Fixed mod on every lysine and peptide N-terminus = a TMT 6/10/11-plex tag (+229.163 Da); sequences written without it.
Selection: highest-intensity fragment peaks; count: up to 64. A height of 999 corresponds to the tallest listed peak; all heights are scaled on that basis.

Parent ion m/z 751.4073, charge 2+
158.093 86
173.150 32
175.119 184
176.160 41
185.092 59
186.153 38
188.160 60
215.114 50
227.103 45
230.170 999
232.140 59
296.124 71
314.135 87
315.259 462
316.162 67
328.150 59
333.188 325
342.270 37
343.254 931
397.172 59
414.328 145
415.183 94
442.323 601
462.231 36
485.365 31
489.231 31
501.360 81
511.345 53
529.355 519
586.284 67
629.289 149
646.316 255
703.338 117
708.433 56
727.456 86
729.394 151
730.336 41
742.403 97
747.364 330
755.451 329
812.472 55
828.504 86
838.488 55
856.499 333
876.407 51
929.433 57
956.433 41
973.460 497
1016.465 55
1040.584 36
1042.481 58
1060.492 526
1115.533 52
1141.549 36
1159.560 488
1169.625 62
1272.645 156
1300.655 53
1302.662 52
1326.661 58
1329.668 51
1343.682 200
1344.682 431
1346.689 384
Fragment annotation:
| m/z | ion |
|---|---|
| 158.093 | y1-NH3 |
| 175.119 | y1 |
| 185.092 | int. SP |
| 215.114 | y2-NH3 |
| 227.103 | int. PE |
| 230.170 | whole tag |
| 232.140 | y2 |
| 296.124 | int. SPE-H2O |
| 314.135 | int. SPE |
| 315.259 | a1 |
| 316.162 | y3-NH3 |
| 328.150 | int. PET |
| 333.188 | y3 |
| 343.254 | b1 |
| 414.328 | a2 |
| 415.183 | int. SPET |
| 442.323 | b2 |
| 462.231 | y4 |
| 501.360 | a3 |
| 511.345 | b3-H2O |
| 529.355 | b3 |
| 629.289 | y6-NH3 |
| 646.316 | y6 |
| 727.456 | a5 |
| 730.336 | y7-NH3 |
| 742.403 | precursor-H2O++ |
| 747.364 | y7 |
| 755.451 | b5 |
| 828.504 | a6 |
| 838.488 | b6-H2O |
| 856.499 | b6 |
| 876.407 | y8 |
| 956.433 | y9-NH3 |
| 973.460 | y9 |
| 1040.584 | b8 |
| 1042.481 | y10-H2O |
| 1060.492 | y10 |
| 1141.549 | y11-H2O |
| 1159.560 | y11 |
| 1169.625 | b9 |
Candidate: LVSPETPSETGR
Confidence in the match: very high
Alternative assignments: nothing close
Calculated monoisotopic mass: 1500.7987 Da
Precursor mass error: +0.9 ppm
Explained intensity: 79%
Bond coverage: 10 of 11
Protein: Ubiquitin carboxyl-terminal hydrolase MINDY-3 homolog (mindy3, Q9VWN5)
Position in protein: 414-425
Observed mass: 1500.800 Da

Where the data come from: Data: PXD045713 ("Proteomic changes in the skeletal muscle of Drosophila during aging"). The origin of the sample is Drosophila melanogaster. The protease used was trypsin. Tandem mass spectra were obtained on Orbitrap Fusion by means of HCD fragmentation.